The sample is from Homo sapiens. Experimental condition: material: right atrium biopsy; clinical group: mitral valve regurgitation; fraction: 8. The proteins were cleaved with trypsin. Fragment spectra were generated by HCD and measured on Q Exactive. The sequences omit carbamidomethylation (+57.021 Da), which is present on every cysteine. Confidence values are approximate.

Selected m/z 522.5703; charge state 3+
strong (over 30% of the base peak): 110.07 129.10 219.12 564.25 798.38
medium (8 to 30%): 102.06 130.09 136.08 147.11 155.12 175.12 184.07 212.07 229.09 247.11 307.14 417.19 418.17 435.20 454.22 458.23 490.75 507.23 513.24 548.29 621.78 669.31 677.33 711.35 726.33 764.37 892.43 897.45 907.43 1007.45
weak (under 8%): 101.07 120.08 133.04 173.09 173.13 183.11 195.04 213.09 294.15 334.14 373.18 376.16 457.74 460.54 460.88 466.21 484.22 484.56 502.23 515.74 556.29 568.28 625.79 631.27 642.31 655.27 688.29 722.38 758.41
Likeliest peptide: NNSDKDQSLGNW[Dioxidation]R
Confidence: 90%
Mods: dioxidation on W12
Chemical formula: C62H96N22O26
Calculated monoisotopic mass: 1564.6866 Da
Backbone bonds with an ion: 11 of 12
Source protein: Lamin-B2 (LMNB2, Q03252)
Fragment ions: y4 564.25, y5 677.33, y6 764.37, y1 175.12, y8 1007.45, y3 507.23, y7 892.43, y11^2 669.31, b2 229.09, b2-NH3 212.07, y12^2 726.33, immonium Q 101.07, y10^2 625.79, y2-NH3 376.16, y9^2 568.28